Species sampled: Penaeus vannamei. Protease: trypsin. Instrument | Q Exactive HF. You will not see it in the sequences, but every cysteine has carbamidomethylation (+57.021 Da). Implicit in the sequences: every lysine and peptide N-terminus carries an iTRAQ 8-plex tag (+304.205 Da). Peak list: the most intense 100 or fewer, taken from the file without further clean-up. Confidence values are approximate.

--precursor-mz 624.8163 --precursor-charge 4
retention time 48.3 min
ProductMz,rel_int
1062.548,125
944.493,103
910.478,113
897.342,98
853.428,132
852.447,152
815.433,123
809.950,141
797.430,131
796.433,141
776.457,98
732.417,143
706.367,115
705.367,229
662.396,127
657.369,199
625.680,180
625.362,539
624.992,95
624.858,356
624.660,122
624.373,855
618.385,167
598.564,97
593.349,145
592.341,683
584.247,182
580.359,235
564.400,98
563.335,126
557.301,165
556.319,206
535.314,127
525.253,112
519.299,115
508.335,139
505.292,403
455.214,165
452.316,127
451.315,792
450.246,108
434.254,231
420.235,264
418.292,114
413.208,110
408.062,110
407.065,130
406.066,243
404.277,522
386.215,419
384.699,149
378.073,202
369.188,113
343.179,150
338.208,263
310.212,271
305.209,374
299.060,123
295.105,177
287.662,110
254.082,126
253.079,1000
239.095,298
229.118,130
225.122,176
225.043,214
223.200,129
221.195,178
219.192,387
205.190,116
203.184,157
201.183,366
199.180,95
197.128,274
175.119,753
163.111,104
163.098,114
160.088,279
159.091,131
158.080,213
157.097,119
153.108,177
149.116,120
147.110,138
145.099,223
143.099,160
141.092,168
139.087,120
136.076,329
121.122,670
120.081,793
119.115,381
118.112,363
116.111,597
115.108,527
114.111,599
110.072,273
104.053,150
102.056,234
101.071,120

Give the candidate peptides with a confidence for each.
{"EALGGADSGLTEFESATGIPNR": "99%"}

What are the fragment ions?
102.056 immonium E | 114.111 reporter ion | 115.108 reporter ion | 116.111 reporter ion | 118.112 reporter ion | 119.115 reporter ion | 121.122 reporter ion | 175.119 y1 | 369.188 y3-NH3 | 386.215 y3 | 434.254 b1 | 505.292 b2 | 556.319 y5 | 618.385 b3 | 657.369 y6 | 732.417 b5 | 815.433 y8 | 944.493 y9 | 1062.548 b9

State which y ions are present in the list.
y1, y3, y5, y6, y8 and y9.

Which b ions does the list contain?
b1, b2, b3, b5 and b9.

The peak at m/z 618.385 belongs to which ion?
m/z 618.385 is assigned as b3, that is, the first 3 residues (EAL), charge 1+.

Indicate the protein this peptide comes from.
Hemocyanin subunit L2 (C7M84_018733, A0A423SGU8), residues 209 to 230; the same sequence is also encoded elsewhere (other genes: 5).